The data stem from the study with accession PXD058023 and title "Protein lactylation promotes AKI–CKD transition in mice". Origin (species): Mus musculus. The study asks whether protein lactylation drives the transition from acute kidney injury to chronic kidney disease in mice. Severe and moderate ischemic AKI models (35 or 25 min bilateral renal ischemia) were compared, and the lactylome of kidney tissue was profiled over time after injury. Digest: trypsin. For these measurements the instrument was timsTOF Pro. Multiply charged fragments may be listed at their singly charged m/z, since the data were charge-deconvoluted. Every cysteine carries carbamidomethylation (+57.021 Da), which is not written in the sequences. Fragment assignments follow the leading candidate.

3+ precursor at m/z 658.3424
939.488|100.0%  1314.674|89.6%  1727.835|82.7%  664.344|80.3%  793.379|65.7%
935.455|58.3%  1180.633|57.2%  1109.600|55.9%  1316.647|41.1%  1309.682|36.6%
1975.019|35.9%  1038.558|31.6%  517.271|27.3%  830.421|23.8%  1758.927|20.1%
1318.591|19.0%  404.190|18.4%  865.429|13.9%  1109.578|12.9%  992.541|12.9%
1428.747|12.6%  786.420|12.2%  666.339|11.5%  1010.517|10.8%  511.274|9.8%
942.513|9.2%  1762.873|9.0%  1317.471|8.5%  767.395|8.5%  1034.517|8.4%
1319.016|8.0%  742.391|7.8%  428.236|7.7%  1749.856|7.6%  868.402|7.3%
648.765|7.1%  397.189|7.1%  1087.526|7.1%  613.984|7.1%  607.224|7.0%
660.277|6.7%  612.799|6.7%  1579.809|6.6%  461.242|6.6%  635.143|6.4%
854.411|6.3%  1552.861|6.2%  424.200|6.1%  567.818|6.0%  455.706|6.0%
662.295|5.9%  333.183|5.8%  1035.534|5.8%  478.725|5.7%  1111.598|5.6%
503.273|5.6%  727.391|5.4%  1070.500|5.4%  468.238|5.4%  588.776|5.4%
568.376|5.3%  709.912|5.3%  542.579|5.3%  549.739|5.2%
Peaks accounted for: 404.190 = y3+ +NDR, 517.271 = y4+ +L, 664.344 = y5+ +F, 793.379 = y6+ +E, 397.189 = y6++, 935.455 = y8+ +AA, 468.238 = y8++, 1034.517 = y9+ +V, 1758.927 = y15+, 939.488 = b8+, 1038.558 = b9+ +V, 1109.600 = b10+ +A, 1180.633 = b11+ +A, 1309.682 = b12+ +E, 424.200 = y7-NH3++, 461.242 = b8-H2O++, 511.274 = b9-NH3++
Rank 1: DVGRPK[hydroxyisobutyryl]AEVAAEFLNDR (high)
PTMs: hydroxyisobutyrylation on K6
Theoretical neutral mass: 1972.0014 Da
Precursor error: +2.0 ppm
Bond coverage: 8 of 16
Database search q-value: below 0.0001
Taxon: Mus musculus
Observed mass: 1972.005 Da